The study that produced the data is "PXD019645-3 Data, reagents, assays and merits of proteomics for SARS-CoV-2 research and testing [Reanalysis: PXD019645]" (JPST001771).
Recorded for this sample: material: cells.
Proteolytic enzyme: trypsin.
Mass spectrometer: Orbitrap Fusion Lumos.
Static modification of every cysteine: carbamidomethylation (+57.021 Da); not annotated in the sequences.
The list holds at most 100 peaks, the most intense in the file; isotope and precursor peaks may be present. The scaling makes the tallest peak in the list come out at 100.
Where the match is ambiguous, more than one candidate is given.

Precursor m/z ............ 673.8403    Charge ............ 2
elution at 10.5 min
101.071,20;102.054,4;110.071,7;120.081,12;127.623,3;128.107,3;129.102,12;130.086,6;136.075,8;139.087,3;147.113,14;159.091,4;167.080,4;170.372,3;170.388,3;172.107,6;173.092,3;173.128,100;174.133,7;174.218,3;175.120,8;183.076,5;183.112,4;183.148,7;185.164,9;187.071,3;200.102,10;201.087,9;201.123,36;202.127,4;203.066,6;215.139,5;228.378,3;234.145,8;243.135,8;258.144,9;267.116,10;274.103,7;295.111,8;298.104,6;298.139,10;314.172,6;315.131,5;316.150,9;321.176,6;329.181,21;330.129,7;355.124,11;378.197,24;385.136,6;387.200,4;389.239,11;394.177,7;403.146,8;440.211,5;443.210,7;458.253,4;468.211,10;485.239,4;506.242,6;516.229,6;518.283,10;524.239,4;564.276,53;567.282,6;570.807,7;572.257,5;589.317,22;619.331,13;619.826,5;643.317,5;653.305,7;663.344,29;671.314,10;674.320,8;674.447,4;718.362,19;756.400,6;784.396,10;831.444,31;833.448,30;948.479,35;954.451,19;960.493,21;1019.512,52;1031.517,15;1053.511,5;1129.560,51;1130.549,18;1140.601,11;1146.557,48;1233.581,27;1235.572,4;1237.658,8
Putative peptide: ISDAELEAELEK
Conf.: almost certain
Mods: none; Error: +3.5 ppm; Matched intensity: 40%; Observed mass: 1345.666 Da; Stretches of unproven order: L10-E11
Annotated peaks:
147.113 y1
389.239 y3
518.283 y4
589.317 y5
718.362 y6
831.444 y7
960.493 y8
1031.517 y9
1146.557 y10
1233.581 y11
201.123 b2
316.150 b3
516.229 b5
129.102 y1-H2O
130.086 y1-NH3
258.144 y2-H2O
183.112 b2-H2O
298.139 b3-H2O
1053.511 b10-H2O
173.128 a2
274.103 int(SDA)
314.172 int(AEL)
330.129 int(EAE)
403.146 int(SDAE)
443.210 int(AELE)
102.054 imm E
174.133 a2 isotope
202.127 b2 isotope